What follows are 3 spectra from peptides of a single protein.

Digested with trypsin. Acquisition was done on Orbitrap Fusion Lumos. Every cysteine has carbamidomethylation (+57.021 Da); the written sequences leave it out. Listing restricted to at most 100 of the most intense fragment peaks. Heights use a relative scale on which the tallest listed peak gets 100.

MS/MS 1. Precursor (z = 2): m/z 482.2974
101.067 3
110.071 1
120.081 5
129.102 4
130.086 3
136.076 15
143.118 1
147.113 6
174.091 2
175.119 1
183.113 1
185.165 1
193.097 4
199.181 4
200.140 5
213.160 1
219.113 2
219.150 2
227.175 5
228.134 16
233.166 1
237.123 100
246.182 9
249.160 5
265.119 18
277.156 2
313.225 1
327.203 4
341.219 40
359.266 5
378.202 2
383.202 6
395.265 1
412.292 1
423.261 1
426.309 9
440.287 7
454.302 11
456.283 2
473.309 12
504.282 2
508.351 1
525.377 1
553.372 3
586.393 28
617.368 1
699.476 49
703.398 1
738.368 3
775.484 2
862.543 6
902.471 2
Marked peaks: [(147.113, "y1"), (246.182, "y2"), (359.266, "y3"), (473.309, "y4"), (586.393, "y5"), (699.476, "y6"), (862.543, "y7"), (265.119, "b2"), (378.202, "b3"), (129.102, "y1-H2O"), (130.086, "y1-NH3"), (456.283, "y4-NH3"), (423.261, "y7-NH3(2+)"), (237.123, "a2"), (185.165, "int. IV-CO"), (199.181, "int. IL-CO"), (200.140, "int. LN-CO"), (213.160, "int. IV"), (227.175, "int. IL"), (228.134, "int. LN"), (249.160, "int. YI-CO"), (277.156, "int. YI"), (327.203, "int. NIV"), (341.219, "int. ILN"), (440.287, "int. LNIV"), (454.302, "int. ILNI"), (504.282, "int. YILN"), (136.076, "imm. Y")]
Leading candidate: TYILNIVK
Reliability: 99%

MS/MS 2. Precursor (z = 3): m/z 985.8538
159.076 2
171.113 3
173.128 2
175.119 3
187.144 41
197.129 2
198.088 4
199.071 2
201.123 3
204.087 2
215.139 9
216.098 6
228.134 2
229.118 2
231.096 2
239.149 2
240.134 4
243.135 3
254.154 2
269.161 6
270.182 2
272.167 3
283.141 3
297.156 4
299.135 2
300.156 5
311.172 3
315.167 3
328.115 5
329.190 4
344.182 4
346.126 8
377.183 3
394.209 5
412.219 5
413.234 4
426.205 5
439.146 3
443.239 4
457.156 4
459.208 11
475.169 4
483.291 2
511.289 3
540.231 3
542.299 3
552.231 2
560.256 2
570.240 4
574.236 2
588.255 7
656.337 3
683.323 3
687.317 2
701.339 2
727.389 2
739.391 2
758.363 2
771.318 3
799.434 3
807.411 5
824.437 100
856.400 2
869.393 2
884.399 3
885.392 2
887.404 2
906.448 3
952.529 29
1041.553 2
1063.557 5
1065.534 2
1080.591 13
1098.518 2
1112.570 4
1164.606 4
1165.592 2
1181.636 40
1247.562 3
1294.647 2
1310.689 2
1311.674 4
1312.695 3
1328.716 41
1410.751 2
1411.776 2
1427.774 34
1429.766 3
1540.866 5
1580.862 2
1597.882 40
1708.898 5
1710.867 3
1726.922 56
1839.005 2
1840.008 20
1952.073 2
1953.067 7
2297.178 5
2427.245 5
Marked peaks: [(175.119, "y1"), (272.167, "y2"), (329.190, "y3"), (443.239, "y4"), (542.299, "y5"), (656.337, "y6"), (727.389, "y7"), (824.437, "y8"), (952.529, "y9"), (1080.591, "y10"), (1181.636, "y11"), (1328.716, "y12"), (1427.774, "y13"), (1540.866, "y14"), (1597.882, "y15"), (799.434, "y15(2+)"), (1726.922, "y16"), (1840.008, "y17"), (1953.067, "y18"), (1041.553, "y19(2+)"), (2427.245, "y22"), (215.139, "b2"), (426.205, "y4-NH3"), (807.411, "y8-NH3"), (1063.557, "y10-NH3"), (1164.606, "y11-NH3"), (1310.689, "y12-H2O"), (1311.674, "y12-NH3"), (1410.751, "y13-NH3"), (1580.862, "y15-NH3"), (1708.898, "y16-H2O"), (197.129, "b2-H2O"), (254.154, "b3-H2O"), (311.172, "b4-H2O"), (412.219, "b5-H2O"), (511.289, "b6-H2O"), (856.400, "b9-H2O"), (1098.518, "b11-H2O"), (187.144, "a2"), (159.076, "int. GT"), (171.113, "int. LG"), (173.128, "int. TV-CO"), (198.088, "int. GGT-H2O"), (201.123, "int. TV"), (216.098, "int. GGT"), (228.134, "int. LGG"), (229.118, "int. VE"), (231.096, "int. TE"), (243.135, "int. EL"), (270.182, "int. GLV"), (283.141, "int. PAN"), (300.156, "int. IEG"), (315.167, "int. GGTV"), (328.115, "int. EDT-H2O"), (344.182, "int. TEL"), (346.126, "int. EDT"), (377.183, "int. FTQ"), (459.208, "int. DTEL"), (475.169, "int. EDTE")]
Leading candidate: TLGGTVEDTELIEGLVFTQKPANVNGPR
Reliability: 99%

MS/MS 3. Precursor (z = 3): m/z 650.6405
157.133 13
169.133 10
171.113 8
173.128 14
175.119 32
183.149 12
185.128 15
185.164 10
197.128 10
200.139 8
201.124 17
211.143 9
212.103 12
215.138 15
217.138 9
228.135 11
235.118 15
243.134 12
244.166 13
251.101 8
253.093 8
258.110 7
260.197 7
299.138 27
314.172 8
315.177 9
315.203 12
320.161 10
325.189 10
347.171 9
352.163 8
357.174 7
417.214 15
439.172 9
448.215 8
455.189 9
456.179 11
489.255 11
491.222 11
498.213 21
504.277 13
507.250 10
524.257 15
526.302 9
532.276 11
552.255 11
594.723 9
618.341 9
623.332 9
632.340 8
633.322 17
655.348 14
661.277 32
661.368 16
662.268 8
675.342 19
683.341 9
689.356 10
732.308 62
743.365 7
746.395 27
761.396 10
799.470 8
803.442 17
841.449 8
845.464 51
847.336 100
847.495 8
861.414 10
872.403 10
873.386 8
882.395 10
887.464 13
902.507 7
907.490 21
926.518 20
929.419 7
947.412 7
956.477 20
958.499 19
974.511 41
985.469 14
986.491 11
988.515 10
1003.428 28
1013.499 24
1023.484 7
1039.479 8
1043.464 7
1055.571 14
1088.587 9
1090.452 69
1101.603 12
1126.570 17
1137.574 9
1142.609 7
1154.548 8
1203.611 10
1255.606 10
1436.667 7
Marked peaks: [(175.119, "y1"), (498.213, "y3"), (661.277, "y4"), (732.308, "y5"), (847.336, "y6"), (1003.428, "y8"), (1090.452, "y9"), (185.128, "b2"), (314.172, "b3"), (532.276, "b5"), (761.396, "b7"), (743.365, "b7-H2O"), (986.491, "b10-H2O"), (157.133, "a2"), (504.277, "a5"), (347.171, "int. FAQ")]
Leading candidate: LAEFAQTVSGVDAYCYR
Reliability: 99%

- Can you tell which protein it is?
  T-complex protein 1 subunit delta (g.27266, A0A1B6EX07, Cuerna arida).

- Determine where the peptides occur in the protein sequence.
  TLGGTVEDTELIEGLVFTQKPANVNGPR (206-233), TYILNIVK (275-282), LAEFAQTVSGVDAYCYR (429-445).

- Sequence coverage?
  The sequence coverage is 53 of 534 residues, equal to 10%.